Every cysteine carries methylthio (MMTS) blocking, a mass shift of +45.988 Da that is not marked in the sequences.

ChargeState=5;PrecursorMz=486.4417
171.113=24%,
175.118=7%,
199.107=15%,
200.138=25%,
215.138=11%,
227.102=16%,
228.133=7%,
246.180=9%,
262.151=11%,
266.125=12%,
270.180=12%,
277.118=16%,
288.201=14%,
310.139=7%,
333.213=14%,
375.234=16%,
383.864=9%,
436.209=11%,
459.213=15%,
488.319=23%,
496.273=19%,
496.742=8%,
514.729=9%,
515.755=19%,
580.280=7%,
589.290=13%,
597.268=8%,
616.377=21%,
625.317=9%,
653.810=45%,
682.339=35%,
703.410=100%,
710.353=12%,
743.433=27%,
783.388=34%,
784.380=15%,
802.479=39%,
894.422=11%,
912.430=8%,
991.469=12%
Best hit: HQHGDKVDIFEIPETGEYSVK [very high, 99%]
PTMs: none; Precursor error: +0.6 ppm; Share of listed intensity explained: 48%; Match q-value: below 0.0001; Protein match: Fatty acid synthase subunit alpha (FAS2, P19097); Residues: 1146-1166
Peak labels: 246.18 y2 +VK, 333.21 y3 +S, 496.27 y4 +Y, 625.32 y5 +E, 682.34 y6 +G, 783.39 y7 +T, 912.43 y8 +E, 266.13 b2 +HQ, 459.21 b8++, 515.76 b9++ +I, 589.29 b10++ +F, 653.81 b11++ +E, 436.21 b11+++, 710.35 b12++ +I, 894.42 y8-H2O, 991.47 y9-H2O, 784.38 b7-H2O, 580.28 b10-H2O++, 199.11 int. PE-CO, 227.10 int. PE, 277.12 int. FE

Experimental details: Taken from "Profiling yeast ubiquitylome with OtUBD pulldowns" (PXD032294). The specimen is from Saccharomyces cerevisiae. Sample conditions: material: whole cell lysate, affinity pulldown eluate; medium: YPD; time: mid-exponential phase. The digestion used trypsin. Acquired on Q Exactive.